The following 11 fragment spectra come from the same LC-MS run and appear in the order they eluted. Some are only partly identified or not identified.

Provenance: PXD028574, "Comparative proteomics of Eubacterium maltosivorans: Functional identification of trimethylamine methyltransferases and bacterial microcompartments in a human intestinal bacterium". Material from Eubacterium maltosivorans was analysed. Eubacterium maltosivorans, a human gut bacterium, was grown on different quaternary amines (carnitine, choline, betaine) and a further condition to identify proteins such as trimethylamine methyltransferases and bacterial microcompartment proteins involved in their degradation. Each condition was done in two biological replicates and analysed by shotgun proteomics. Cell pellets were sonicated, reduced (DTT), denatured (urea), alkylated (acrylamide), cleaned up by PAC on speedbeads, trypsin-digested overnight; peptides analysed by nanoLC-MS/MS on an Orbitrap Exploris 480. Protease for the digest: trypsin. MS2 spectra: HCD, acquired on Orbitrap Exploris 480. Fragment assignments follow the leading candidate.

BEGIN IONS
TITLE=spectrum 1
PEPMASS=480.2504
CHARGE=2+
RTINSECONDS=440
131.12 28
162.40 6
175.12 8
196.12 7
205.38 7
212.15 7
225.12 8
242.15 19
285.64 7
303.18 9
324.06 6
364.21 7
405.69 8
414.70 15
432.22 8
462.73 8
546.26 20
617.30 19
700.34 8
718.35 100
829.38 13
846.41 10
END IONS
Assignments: {"y1": 175.12, "b2-NH3": 225.12, "b2": 242.15, "y2": 303.18, "y7-H2O 2+": 414.70, "y3": 432.22, "y4": 546.26, "y5": 617.30, "y6-H2O": 700.34, "y6": 718.35, "y7-NH3": 829.38, "y7": 846.41}
Possible peptides:
  LQTANEQR: 99%
Monoisotopic mass: 958.4832 Da
Precursor error: +3.2 ppm
Explained intensity: 72%
Backbone bonds with an ion: 7 of 7
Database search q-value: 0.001
Organism: Eubacterium maltosivorans
Measured neutral mass: 958.486 Da

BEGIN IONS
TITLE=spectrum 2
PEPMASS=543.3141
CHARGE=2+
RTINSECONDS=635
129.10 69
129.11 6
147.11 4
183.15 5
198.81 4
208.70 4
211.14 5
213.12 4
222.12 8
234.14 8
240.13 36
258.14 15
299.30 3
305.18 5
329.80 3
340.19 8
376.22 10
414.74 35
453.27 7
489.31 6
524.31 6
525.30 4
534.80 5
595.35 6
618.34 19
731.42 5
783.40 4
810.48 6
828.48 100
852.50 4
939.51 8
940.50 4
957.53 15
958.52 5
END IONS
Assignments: {"y1-H2O": 129.10, "y1": 147.11, "internal PI-CO": 183.15, "internal PI": 211.14, "y2": 234.14, "b2-H2O": 240.13, "b2": 258.14, "y3": 305.18, "internal EPI": 340.19, "y4": 376.22, "y8 2+": 414.74, "internal PIEI": 453.27, "y5": 489.31, "internal PIEIA": 524.31, "prec-NH3 2+": 534.80, "internal PIEIAA": 595.35, "y6": 618.34, "y7": 731.42, "y8-H2O": 810.48, "y8": 828.48, "b9": 939.51, "y9-NH3": 940.50, "y9": 957.53}
Possible peptides:
  KEPIEIAASK: 99%
Monoisotopic mass: 1084.6128 Da
Precursor error: +0.8 ppm
Explained intensity: 89%
Backbone bonds with an ion: 9 of 9
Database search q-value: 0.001
Organism: Eubacterium maltosivorans
Measured neutral mass: 1084.614 Da

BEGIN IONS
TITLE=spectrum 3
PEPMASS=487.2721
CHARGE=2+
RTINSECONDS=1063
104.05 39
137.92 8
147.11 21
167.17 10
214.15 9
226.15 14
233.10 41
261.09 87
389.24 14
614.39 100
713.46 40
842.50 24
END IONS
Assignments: {"M immonium": 104.05, "y1": 147.11, "a2": 233.10, "b2": 261.09, "y3": 389.24, "y5": 614.39, "y6": 713.46, "y7": 842.50}
Possible peptides:
  MEVPKLEK: 99%
Monoisotopic mass: 972.5314 Da
Precursor error: -1.8 ppm
Explained intensity: 90%
Backbone bonds with an ion: 5 of 7
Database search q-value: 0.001
Organism: Eubacterium maltosivorans
Measured neutral mass: 972.530 Da

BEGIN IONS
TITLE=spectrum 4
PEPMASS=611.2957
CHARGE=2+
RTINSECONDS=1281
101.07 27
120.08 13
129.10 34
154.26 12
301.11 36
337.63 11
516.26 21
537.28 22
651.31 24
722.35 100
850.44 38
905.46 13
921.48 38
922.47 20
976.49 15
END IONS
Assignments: {"Q immonium": 101.07, "F immonium": 120.08, "b3": 301.11, "y9-H2O 2+": 516.26, "y5": 651.31, "y6": 722.35, "y7": 850.44, "y8": 921.48}
Possible peptides:
  GDQAKAEEAFR: 90%
Monoisotopic mass: 1220.5786 Da
Precursor error: -1.4 ppm
Explained intensity: 70%
Backbone bonds with an ion: 4 of 10
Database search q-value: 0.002
Organism: Eubacterium maltosivorans
Measured neutral mass: 1220.577 Da

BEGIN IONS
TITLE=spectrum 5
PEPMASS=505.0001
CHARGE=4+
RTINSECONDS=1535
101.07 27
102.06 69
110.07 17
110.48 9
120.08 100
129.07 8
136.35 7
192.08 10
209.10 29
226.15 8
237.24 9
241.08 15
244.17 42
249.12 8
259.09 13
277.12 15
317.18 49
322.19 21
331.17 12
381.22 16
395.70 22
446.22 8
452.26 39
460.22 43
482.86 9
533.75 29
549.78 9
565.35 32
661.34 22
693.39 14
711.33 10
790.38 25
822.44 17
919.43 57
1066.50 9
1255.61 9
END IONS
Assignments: {"Q immonium": 101.07, "E immonium": 102.06, "H immonium": 110.07, "F immonium": 120.08, "internal GA": 129.07, "b2": 209.10, "y2-H2O": 226.15, "internal EE-H2O": 241.08, "y2": 244.17, "internal EF-CO": 249.12, "internal EE": 259.09, "internal EF": 277.12, "internal IAH": 322.19, "b8 2+": 331.17, "y3": 381.22, "b9 2+": 395.70, "y4": 452.26, "b10 2+": 460.22, "b11 2+": 533.75, "y9 2+": 549.78, "y5": 565.35, "b8": 661.34, "y6": 693.39, "b9": 790.38, "y7": 822.44, "b10": 919.43, "b11": 1066.50}
Possible peptides:
  AHGAGLT[Dehydrated]AEEFEEQIAHPK: 60%
  AHGAGLTAE[Dehydrated]EFEEQIAHPK: 20%
  anything else: 20%
The doubt is over which residue is modified.
Measured neutral mass: 2015.971 Da

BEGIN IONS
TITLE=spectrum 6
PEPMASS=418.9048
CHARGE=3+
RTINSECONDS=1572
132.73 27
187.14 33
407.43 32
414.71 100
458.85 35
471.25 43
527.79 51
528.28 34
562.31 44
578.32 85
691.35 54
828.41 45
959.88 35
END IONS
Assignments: {"y6 2+": 414.71, "y7 2+": 471.25, "y8 2+": 527.79, "y4": 562.31, "y9 2+": 578.32, "y5": 691.35, "y6": 828.41}
Possible peptides:
  VTLLHEMQKR: 99%
Monoisotopic mass: 1253.6914 Da
Precursor error: +0.9 ppm
Explained intensity: 68%
Backbone bonds with an ion: 6 of 9
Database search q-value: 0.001
Organism: Eubacterium maltosivorans
Measured neutral mass: 1253.693 Da

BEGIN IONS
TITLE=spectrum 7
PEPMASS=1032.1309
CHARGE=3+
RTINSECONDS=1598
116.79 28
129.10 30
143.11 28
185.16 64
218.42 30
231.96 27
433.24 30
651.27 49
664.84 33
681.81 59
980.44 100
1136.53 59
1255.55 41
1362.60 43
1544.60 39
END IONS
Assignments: {"y1-H2O": 129.10, "a2": 185.16, "y4": 433.24, "y6": 651.27, "y13 2+": 681.81, "y9": 980.44, "y11": 1136.53, "y13": 1362.60}
Possible peptides:
  LVM[Oxidation]NLGYSHPVEMEDPEGVETVCDGQTK with an M+1 precursor: 30%
  LVMNLGYSHPVEM[Oxidation]EDPEGVETVCDGQTK with an M+1 precursor: 25%
  LVM[Oxidation]N[Deamidated]LGYSHPVEMEDPEGVETVCDGQTK: 5%
  anything else: 40%
Measured neutral mass: 3093.371 Da (M+1 peak)

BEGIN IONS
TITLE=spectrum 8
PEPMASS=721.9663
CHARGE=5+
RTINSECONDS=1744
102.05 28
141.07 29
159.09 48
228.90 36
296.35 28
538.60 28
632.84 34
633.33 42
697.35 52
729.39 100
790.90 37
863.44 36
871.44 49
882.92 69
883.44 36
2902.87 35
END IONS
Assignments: {"E immonium": 102.05, "W immonium": 159.09, "y11 2+": 632.84, "y12 2+": 697.35, "y6": 729.39, "b15 2+": 871.44, "y15 2+": 882.92}
Possible peptides:
  TKALEMKPLETQENQVANWEYATTVPVKDDR with an M+1 precursor: 60%
  anything else: 40%
Measured neutral mass: 3604.795 Da (M+1 peak)

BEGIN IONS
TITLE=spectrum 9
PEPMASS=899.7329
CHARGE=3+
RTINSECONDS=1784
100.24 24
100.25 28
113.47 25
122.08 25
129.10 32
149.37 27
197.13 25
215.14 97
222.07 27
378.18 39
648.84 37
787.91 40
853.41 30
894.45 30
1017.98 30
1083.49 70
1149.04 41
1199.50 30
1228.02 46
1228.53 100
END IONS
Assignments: {"y1-H2O": 129.10, "a2": 215.14, "y3": 378.18, "y11 2+": 648.84, "y13 2+": 787.91, "y14 2+": 853.41, "y15-NH3 2+": 894.45, "y17 2+": 1017.98, "y18 2+": 1083.49, "y20 2+": 1199.50, "y21 2+": 1228.02, "y21 2+ M+1": 1228.53}
Possible peptides:
  ELGCEMDDVMYDSKDKAYILC[Propionamide]GK: 35%
  anything else: 65%
Measured neutral mass: 2696.177 Da

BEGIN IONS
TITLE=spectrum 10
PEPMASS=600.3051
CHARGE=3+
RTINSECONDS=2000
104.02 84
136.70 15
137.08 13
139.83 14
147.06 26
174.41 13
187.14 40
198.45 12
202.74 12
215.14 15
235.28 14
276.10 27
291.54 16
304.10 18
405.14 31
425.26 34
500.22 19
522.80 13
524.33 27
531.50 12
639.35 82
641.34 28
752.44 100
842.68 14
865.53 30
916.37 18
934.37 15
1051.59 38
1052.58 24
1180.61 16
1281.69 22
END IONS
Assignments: {"a1": 147.06, "internal TI-CO": 187.14, "internal TI": 215.14, "a2": 276.10, "b2": 304.10, "b3": 405.14, "y3": 425.26, "b4-H2O": 500.22, "y4": 524.33, "y5": 639.35, "y11 2+": 641.34, "y6": 752.44, "y7": 865.53, "b8-H2O": 916.37, "b8": 934.37, "y9": 1051.59, "y10": 1180.61, "y11": 1281.69}
Possible peptides:
  C[Propionamide]ETITEGEILDVIHR: 75%
  anything else: 25%
Measured neutral mass: 1797.893 Da

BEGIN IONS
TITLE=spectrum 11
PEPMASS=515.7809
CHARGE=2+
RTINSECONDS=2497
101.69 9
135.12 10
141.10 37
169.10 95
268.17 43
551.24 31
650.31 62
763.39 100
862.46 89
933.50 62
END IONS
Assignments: {"a2": 141.10, "b2": 169.10, "b3": 268.17, "y4": 551.24, "y5": 650.31, "y6": 763.39, "y7": 862.46, "y8": 933.50}
Possible peptides:
  PAVIVNMMR: 99%
Monoisotopic mass: 1029.5463 Da
Precursor error: +0.9 ppm
Explained intensity: 97%
Backbone bonds with an ion: 5 of 8
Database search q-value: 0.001
Organism: Eubacterium maltosivorans
Measured neutral mass: 1029.547 Da